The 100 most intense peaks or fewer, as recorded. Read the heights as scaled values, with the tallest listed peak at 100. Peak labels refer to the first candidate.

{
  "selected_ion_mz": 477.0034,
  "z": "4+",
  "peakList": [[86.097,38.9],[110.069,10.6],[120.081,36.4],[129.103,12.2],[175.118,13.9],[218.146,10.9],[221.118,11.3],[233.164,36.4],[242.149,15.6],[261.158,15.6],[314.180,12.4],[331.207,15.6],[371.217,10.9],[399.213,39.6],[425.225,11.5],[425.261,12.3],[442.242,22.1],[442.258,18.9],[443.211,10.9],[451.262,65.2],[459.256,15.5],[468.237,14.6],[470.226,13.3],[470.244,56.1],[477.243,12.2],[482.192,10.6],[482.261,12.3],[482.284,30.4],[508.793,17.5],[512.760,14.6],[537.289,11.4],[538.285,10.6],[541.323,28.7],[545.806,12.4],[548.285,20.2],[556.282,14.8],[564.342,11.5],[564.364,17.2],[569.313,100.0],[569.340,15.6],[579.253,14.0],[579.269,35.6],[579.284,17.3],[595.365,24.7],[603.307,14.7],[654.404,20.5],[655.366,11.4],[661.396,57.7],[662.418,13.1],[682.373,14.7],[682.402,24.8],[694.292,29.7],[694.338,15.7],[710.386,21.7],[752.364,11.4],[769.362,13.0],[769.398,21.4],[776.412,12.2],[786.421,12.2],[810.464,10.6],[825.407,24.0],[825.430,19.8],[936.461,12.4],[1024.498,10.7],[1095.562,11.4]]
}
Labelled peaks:
  175.118 y(1) +R
  425.261 y(3) +HL
  482.284 y(4) +G
  595.365 y(5) +L
  710.386 y(6) +D
  825.430 y(7) +D
  1024.498 y(9) +AQ
  512.760 y(9) 2+
  1095.562 y(10) +A
  548.285 y(10) 2+
  399.213 b(3) +RQN
  470.244 b(4) +A
  569.313 b(5) +V
  682.402 b(6) +L
  810.464 b(7) +Q
  936.461 y(8)-NH3
  468.237 y(8)-H2O 2+
  603.307 y(11)-H2O 2+
  371.217 a(3)
  541.323 a(5)
  654.404 a(6)
  86.097 imm L/I
  110.069 imm H
Peptide call: RQNAVLQAAQDDLGHLR
Confidence: 0.99
Modified residues: none
Theoretical neutral mass: 1903.9977 Da
Intensity explained: 42%
Backbone bonds with an ion: 12 of 16
Protein's organism: Homo sapiens
Precursor neutral mass: 1903.984 Da
Residues whose order the peaks leave open: R1-N3, A9-Q10, H15-L16

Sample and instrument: This sample is of Homo sapiens origin. Sample conditions: material: induced pluripotent stem cells; strain: 32R1-P32. Cleaved with trypsin. Data were collected on TripleTOF 5600.